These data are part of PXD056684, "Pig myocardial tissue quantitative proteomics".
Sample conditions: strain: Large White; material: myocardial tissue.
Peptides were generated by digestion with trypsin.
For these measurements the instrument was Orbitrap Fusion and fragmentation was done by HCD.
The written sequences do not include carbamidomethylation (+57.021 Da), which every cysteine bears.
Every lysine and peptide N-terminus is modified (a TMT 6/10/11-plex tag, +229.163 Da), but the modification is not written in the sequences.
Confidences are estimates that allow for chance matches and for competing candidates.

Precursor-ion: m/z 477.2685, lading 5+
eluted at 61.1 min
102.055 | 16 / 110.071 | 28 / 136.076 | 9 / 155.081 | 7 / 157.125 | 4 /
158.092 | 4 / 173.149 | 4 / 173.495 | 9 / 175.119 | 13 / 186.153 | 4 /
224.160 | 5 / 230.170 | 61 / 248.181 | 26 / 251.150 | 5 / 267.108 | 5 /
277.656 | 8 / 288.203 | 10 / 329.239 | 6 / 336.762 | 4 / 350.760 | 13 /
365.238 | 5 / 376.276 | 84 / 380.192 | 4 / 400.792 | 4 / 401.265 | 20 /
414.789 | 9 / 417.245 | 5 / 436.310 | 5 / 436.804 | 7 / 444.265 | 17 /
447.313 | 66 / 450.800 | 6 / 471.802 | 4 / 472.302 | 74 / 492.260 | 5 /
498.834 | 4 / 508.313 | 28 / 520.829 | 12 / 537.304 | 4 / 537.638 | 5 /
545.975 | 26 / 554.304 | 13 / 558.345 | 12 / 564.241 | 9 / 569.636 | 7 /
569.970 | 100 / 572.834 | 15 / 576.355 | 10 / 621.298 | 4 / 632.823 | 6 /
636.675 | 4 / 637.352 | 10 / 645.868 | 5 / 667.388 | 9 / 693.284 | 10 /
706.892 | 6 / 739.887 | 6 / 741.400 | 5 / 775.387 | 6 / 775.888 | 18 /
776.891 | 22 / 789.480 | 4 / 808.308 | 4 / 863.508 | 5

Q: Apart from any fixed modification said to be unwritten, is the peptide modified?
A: No modifications to list.

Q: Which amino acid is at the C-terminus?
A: Residue: lysine (K).

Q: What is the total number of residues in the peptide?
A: 14 residues.

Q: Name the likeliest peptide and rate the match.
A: VDKVDEERYDVEAK
Est. probability: 99%

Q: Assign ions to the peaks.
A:
- y1, 376.276
- y2, 447.313
- y2²⁺, 224.160
- y3, 576.355
- b1, 329.239
- b2, 444.265
- b3²⁺, 401.265
- b4²⁺, 450.800
- b5²⁺, 508.313
- b6²⁺, 572.834
- b7²⁺, 637.352
- b10³⁺, 569.970
- y3-H2O, 558.345
- b8-NH3²⁺, 706.892
- ERYD internal, 564.241
- E immonium, 102.055
- Y immonium, 136.076
- whole tag, 230.170
Likely also present: LKQDPPVIHELR (4+, m/z 476.54): y1 175.119, y2 288.203, y3 417.245, y4 554.304, y5 667.388, y7 863.508